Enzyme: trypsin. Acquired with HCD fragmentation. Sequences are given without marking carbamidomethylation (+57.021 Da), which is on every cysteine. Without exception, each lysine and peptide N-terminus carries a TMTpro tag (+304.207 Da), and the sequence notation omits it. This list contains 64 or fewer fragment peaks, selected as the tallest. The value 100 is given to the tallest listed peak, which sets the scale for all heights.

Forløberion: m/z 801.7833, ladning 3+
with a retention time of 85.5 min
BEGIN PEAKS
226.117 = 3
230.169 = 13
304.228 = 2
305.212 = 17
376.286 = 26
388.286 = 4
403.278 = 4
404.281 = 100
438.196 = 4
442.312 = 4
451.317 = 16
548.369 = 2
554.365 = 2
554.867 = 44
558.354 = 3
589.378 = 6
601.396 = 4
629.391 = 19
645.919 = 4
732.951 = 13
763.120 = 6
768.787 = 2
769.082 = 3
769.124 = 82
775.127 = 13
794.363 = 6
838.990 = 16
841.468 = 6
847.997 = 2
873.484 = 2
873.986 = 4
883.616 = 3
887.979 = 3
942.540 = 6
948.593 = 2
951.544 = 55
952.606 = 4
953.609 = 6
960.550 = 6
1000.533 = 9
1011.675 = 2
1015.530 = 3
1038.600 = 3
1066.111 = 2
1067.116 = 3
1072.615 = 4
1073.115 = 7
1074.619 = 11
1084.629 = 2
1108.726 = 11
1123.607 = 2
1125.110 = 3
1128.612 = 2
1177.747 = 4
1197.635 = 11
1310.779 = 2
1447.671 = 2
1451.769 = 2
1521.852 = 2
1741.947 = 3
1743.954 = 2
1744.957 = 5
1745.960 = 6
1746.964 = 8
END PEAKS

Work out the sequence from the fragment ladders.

Precursor: m/z 801.7833; charge: 3+; neutral mass: 2402.328 Da.

y series, reading in from the C-terminus, initial value water plus a proton (19.018):
y1 451.317: +432.299 = K(+304.21)
y2 883.616: +432.299 = K(+304.21)
y3 1011.675: +128.059 = Q
y4 1108.726: +97.051 = P
From the end of the y ladder to the whole peptide (MH+): 1294.61 = unidentified residues

b series from the N-terminal end, starting value H+ (1.007):
b1 404.281: +403.274 = V with the terminal +304.21
b3 558.354: +154.073 = a gap that may be G + P (this step gives no order)
b4 629.391: +71.037 = A
b6 841.468: +212.077 = a gap that may be D + P (this step gives no order)
b8 1015.530: +174.062 = possibly S + S
b9 1128.612: +113.082 = L/I

Across the two ladders, b 1128.612 to the complement of y 1108.726: 167.00 = S(+79.97)

Combined: V(154.073 Da)A(212.077 Da)(174.062 Da)LS[Phospho]PQKK. These steps give only the mass of each gap. Any L could be I.

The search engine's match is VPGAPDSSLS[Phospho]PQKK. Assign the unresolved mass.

154.073: PG, 154.074 by calculation
212.077: PD, 212.080 by calculation
174.062: SS, 174.064 by calculation
Its calculated mass is 2402.339 Da, and the precursor gives 2402.328.

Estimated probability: 99%
Peak labels:
* 226.12 = internal PQ
* 305.21 = intact tag
* 376.29 = a1
* 404.28 = b1
* 438.20 = internal PGAPD
* 442.31 = y2++
* 451.32 = y1
* 554.87 = y4++
* 558.35 = b3
* 589.38 = y5-H3PO4++
* 601.40 = a4
* 629.39 = b4
* 645.92 = y6-H3PO4++
* 732.95 = y8-H3PO4++
* 769.12 = precursor-H3PO4+++
* 838.99 = y10-H3PO4++
* 841.47 = b6
* 883.62 = y2
* 887.98 = y10++
* 951.54 = y13-H3PO4++
* 1000.53 = y13++
* 1011.68 = y3
* 1015.53 = b8
* 1108.73 = y4
* 1128.61 = b9
* 1177.75 = y5-H3PO4
* 1197.64 = b10-H3PO4